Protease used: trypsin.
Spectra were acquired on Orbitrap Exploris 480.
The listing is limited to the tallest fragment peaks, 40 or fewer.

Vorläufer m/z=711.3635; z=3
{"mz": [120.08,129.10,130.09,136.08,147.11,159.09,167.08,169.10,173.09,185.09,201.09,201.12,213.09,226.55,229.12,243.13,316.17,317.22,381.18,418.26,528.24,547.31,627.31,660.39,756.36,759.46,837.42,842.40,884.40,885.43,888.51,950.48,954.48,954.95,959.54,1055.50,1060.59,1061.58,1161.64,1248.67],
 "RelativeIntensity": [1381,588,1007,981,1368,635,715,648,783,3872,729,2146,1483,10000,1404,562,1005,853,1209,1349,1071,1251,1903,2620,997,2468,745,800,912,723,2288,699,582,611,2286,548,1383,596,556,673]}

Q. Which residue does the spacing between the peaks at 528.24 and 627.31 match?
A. A gap of 99.07 fits valine (V), residue mass 99.07.

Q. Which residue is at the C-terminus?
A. Lysine, K.

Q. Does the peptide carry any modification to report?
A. No, nothing to report.

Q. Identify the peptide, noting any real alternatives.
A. DPPAFVEQSTTAEVLETGIK 99%

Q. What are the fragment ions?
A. 120.08 [imm F]; 129.10 [y1-H2O]; 130.09 [y1-NH3]; 147.11 [y1]; 169.10 [int. PA]; 173.09 [int. TA]; 185.09 [a2]; 201.09 [int. AE]; 201.12 [y4-NH3++]; 213.09 [b2]; 229.12 [int. VE]; 243.13 [int. LE]; 316.17 [int. PAF]; 317.22 [y3]; 381.18 [b4]; 418.26 [y4]; 528.24 [b5]; 547.31 [y5]; 627.31 [b6]; 660.39 [y6]; 756.36 [b7]; 759.46 [y7]; 884.40 [b8]; 888.51 [y8]; 959.54 [y9]; 1060.59 [y10]; 1161.64 [y11]; 1248.67 [y12]

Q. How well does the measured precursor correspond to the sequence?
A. Calculation gives m/z 711.3634, hence an error of +0.1 ppm.

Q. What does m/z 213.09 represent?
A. At m/z 213.09 the ion is b2, which denotes the first 2 residues (DP), charge 1+.

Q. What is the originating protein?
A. ATP synthase subunit beta (DAEQUDRAFT_690100, A0A165QPP8, Daedalea quercina), residues 180 to 199; it is shared, with other genes numbering 1.

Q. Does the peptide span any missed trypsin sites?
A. Missed cleavages: none.